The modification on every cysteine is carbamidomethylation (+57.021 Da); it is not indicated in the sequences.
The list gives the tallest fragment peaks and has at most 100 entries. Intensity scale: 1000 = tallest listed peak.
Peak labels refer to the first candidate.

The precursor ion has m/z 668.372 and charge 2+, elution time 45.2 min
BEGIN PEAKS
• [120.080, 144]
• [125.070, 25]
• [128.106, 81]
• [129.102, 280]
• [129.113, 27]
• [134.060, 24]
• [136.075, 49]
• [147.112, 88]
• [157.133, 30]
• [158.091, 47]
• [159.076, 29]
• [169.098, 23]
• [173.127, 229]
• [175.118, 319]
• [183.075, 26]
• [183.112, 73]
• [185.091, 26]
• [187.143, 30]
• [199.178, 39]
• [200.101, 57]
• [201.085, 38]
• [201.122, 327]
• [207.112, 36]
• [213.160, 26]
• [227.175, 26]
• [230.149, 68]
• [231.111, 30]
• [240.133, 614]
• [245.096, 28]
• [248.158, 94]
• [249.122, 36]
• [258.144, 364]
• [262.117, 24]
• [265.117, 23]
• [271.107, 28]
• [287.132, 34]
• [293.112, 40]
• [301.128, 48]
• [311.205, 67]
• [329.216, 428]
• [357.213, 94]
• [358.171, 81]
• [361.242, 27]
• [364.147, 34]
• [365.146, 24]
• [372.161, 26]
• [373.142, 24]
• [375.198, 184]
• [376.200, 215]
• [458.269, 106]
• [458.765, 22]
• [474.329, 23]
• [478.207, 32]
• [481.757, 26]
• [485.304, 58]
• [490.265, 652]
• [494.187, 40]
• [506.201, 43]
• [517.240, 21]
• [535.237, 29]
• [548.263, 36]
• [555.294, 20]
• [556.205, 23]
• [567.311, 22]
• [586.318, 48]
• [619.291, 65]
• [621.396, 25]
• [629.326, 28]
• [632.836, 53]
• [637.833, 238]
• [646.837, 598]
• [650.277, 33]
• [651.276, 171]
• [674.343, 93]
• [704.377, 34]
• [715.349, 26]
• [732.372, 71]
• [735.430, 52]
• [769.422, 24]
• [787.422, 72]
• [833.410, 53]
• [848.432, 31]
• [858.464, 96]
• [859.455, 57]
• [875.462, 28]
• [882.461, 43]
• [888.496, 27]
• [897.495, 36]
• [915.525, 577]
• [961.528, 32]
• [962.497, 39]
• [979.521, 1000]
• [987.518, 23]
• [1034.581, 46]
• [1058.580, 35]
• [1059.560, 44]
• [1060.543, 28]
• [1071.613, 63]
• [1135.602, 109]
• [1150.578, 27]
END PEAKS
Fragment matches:
* 147.112 = y1
* 248.158 = y2
* 361.242 = y3
* 474.329 = y4
* 621.396 = y5
* 735.430 = y6
* 882.461 = y7
* 979.521 = y8
* 490.265 = y8^2
* 1135.602 = y10
* 201.122 = b2
* 258.144 = b3
* 357.213 = b4
* 715.349 = b7
* 129.102 = y1-H2O
* 915.525 = y8-CH4SO
* 961.528 = y8-H2O
* 962.497 = y8-NH3
* 458.269 = y8-CH4SO^2
* 481.757 = y8-NH3^2
* 1071.613 = y10-CH4SO
* 183.112 = b2-H2O
* 240.133 = b3-H2O
* 173.127 = a2
* 230.149 = a3
* 329.216 = a4
* 159.076 = int(TG)
* 199.178 = int(LL-CO)
* 227.175 = int(LL)
* 245.096 = int(PM(+15.99))
* 262.117 = int(NF)
* 375.198 = int(NFL)
* 506.201 = int(PM(+15.99)NF)
* 619.291 = int(PM(+15.99)NFL)
* 732.372 = int(PM(+15.99)NFLL)
* 120.080 = imm F
Shortlist:
#1 VTGVPM(+15.99)NFLLTK (99%)
PTMs: oxidation on M6; Molecular formula: C61H102N14O17S; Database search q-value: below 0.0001; Protein match: DNA polymerase delta catalytic subunit (F10C2.4, P90829); Position in protein: 508-519; Measured neutral mass: 1334.729 Da

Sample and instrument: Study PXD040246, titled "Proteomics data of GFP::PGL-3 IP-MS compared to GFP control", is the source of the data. Taxonomy: Caenorhabditis elegans. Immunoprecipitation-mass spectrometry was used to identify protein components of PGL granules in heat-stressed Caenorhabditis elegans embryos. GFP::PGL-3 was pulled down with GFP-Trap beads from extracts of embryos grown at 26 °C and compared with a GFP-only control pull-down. Conditions of this sample: material: embryos; treatment: heat stress (26 °C); extract: GFP-Trap immunoprecipitation. The protease used was trypsin. Fragmentation: HCD; instrument: Orbitrap Exploris 480.